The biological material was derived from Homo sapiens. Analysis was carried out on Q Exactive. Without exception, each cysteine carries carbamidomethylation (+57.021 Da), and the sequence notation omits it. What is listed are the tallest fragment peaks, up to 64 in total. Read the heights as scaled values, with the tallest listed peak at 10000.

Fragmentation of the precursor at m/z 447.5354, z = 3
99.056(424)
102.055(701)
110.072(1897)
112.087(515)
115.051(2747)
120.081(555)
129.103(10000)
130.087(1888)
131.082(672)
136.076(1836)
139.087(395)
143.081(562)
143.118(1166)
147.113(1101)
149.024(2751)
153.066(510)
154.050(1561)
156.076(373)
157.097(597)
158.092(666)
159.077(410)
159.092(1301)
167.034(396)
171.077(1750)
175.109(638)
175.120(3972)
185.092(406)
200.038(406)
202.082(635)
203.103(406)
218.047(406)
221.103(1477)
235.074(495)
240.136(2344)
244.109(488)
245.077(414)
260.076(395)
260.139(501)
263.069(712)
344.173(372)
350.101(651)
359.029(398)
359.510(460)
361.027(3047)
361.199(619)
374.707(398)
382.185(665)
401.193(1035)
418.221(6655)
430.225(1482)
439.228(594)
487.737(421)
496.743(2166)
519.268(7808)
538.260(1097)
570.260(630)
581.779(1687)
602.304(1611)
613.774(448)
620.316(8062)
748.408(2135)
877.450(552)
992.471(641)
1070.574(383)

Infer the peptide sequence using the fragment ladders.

With m/z 447.5354 and charge 3+, the precursor has a neutral mass of 1339.584 Da.

The y series goes from the C-terminus, and its starting value is water plus a proton (19.018):
y1 175.120: +156.102 = R
y2 361.199: +186.079 = W
y3 418.221: +57.022 = G
y4 519.268: +101.047 = T
y5 620.316: +101.048 = T
y6 748.408: +128.092 = K
y7 877.450: +129.042 = E
y8 992.471: +115.021 = D
From the last y ion to the intact peptide (MH+): 348.12 = an unread stretch

b ions read from the N-terminal end; the starting point is a proton (1.007):
b? 115.051: +114.044 = possibly N, or G + G
b? 202.082: +87.031 = S

The complement of y 992.471 lies 147.05 from b 202.082: M(+15.99)

These steps get as far as <gap 114.044>SM[Oxidation]DEKTTGWR, leaving the gaps open.

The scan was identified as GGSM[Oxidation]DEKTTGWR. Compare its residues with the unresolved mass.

Gap 114.044 -> GG (114.043)
Calculated mass 1339.583 Da; observed 1339.584 Da.

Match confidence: 0.99
Labelled peaks:
  102.06 imm. E
  112.09 imm. R-NH3
  115.05 b2
  131.08 int(TG-CO)
  158.09 y1-NH3
  159.08 int(TG)
  159.09 imm. W
  175.11 int(TT-CO)
  175.12 y1
  185.09 int(TT-H2O)
  202.08 b3
  203.10 int(TT)
  235.07 int(SM[Oxidation])
  244.11 int(GW)
  245.08 int(DE)
  260.14 y4^2+
  263.07 int(M[Oxidation]D)
  344.17 y2-NH3
  350.10 int(SM[Oxidation]D)
  361.20 y2
  374.71 y6^2+
  401.19 y3-NH3
  418.22 y3
  430.23 y7-H2O^2+
  439.23 y7^2+
  487.74 y8-H2O^2+
  496.74 y8^2+
  519.27 y4
  538.26 y9-CH4SO^2+
  570.26 y9^2+
  581.78 y10-CH4SO^2+
  602.30 y5-H2O
  613.77 y10^2+
  620.32 y5
  748.41 y6
  877.45 y7
  992.47 y8